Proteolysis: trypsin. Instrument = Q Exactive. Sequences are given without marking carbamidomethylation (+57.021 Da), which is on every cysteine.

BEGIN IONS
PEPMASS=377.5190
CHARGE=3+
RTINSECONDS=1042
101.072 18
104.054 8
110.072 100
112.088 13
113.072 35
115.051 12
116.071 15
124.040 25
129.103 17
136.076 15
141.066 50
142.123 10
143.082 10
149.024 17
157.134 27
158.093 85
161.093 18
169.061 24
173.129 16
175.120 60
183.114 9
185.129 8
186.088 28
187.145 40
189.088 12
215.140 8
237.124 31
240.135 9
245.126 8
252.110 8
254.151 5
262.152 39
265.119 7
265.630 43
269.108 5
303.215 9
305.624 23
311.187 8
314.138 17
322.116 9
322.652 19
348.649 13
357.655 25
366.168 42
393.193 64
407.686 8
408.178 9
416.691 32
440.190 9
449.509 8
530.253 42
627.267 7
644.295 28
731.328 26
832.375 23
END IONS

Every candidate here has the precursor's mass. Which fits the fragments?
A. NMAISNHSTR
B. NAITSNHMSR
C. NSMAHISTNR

B, NAITSNHMSR. Matching b and y ions: 1 for A, 12 for B and 1 for C.

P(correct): 0.99
Annotated peaks:
mz,ion
110.072,imm H
158.093,a2+
393.193,y3+
175.120,y1+
265.630,y4++
530.253,y4+
366.168,y6++
187.145,int IT-CO
262.152,y2+
416.691,y7++
186.088,b2+
644.295,y5+
157.134,int AI-CO
731.328,y6+
357.655,y6-NH3++
169.061,b2-NH3+
832.375,y7+
322.652,y5++
161.093,int TS-CO
314.138,y5-NH3++
112.088,imm R-NH3
189.088,int TS
408.178,y7-NH3++
440.190,int TSNH
252.110,int NH
407.686,y7-H2O++
215.140,int IT
245.126,y2-NH3+
185.129,int AI
104.054,imm M
627.267,y5-NH3+
269.108,int HM